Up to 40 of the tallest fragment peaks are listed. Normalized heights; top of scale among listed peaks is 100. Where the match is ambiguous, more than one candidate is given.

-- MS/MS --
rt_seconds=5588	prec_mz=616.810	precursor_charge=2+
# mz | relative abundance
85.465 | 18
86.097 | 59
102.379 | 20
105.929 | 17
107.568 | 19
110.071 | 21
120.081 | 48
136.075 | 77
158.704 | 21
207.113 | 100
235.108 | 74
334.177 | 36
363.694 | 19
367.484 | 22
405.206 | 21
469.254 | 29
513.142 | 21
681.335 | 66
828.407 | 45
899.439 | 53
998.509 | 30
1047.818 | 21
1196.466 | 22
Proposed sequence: AYVAFPDFFR
Estimated confidence: 0.99
Molecular formula: C62H81N13O14
Share of listed intensity explained: 65%
Neutral mass: 1231.605 Da
Residues whose order the peaks leave open: A1-Y2, P6-D7, F8-R10
Annotated peaks: imm F (120.081), imm Y (136.075), a2 (207.113), b2 (235.108), b3 (334.177), y3 (469.254), y5 (681.335), y6 (828.407), y7 (899.439), y8 (998.509)

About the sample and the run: In terms of species, the sample is from Homo sapiens. Sample conditions: material: wound fluid; clinical group: fingertip amputation wound; treatment: silicone finger cap. enzyme=trypsin. The instrument was Q Exactive HF.